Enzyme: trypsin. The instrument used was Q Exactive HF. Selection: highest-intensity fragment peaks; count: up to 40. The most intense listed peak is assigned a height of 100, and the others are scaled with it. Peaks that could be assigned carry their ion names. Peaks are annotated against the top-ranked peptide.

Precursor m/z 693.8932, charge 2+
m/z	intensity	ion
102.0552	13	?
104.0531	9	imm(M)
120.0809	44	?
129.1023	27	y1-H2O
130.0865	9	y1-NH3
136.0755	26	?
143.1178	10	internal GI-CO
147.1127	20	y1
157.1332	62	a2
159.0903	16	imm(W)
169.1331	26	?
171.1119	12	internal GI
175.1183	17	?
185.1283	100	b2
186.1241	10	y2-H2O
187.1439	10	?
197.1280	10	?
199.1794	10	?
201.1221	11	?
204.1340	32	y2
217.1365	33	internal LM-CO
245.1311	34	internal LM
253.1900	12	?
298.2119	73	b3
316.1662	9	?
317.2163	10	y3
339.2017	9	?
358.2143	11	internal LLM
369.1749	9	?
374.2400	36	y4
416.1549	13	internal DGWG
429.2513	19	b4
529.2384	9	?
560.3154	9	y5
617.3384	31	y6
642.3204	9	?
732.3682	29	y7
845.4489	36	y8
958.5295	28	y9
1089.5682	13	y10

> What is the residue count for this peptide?
Residue count: 13.

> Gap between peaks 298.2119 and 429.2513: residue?
Delta = 131.0394; match: methionine (M) (residue mass 131.0405).

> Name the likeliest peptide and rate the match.
* ALLMILDGWGIGK [very high]

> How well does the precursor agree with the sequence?
The mass error is -1.6 ppm, as the calculated m/z is 693.8943.

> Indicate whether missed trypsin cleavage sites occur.
No missed cleavages.